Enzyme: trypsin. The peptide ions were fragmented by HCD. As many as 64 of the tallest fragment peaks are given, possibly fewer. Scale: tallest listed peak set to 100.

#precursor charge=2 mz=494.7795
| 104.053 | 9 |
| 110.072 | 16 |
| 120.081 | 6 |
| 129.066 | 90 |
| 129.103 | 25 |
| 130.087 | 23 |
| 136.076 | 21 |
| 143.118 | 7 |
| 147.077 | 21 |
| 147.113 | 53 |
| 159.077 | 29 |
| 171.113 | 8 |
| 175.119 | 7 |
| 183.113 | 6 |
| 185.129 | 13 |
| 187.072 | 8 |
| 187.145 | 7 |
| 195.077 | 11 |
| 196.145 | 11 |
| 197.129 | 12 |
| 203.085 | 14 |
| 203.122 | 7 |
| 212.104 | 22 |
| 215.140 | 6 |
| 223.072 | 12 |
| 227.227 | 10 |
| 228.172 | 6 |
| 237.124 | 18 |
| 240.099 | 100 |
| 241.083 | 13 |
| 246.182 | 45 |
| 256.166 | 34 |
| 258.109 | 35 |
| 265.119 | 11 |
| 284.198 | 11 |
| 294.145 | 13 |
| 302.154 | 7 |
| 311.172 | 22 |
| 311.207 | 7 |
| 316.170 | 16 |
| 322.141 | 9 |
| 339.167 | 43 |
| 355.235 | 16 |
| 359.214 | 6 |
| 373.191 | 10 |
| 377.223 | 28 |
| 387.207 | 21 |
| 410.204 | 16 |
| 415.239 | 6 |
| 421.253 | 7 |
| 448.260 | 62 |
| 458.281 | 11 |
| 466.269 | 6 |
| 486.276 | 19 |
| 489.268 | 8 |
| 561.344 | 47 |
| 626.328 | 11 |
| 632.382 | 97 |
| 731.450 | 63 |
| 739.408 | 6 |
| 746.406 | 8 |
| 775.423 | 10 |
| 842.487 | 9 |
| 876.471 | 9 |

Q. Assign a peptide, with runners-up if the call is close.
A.
* EQVALAMVK [99%]

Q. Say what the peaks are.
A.
104.053 imm M
129.103 y1-18
130.087 y1-17
143.118 internal VA-28
147.113 y1
171.113 internal VA
185.129 internal AL
203.085 internal AM
228.172 y2-18
240.099 b2-18
241.083 b2-17
246.182 y2
256.166 internal ALA
258.109 b2
284.198 internal VAL
302.154 internal AMV
316.170 internal LAM
339.167 b3-18
355.235 internal VALA
359.214 y3-18
377.223 y3
387.207 internal ALAM
410.204 b4-18
415.239 internal LAMV
448.260 y4
561.344 y5
632.382 y6
731.450 y7
842.487 y8-17

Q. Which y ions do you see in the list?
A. y1, y2, y3, y4, y5, y6 and y7.

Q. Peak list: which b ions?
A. b2.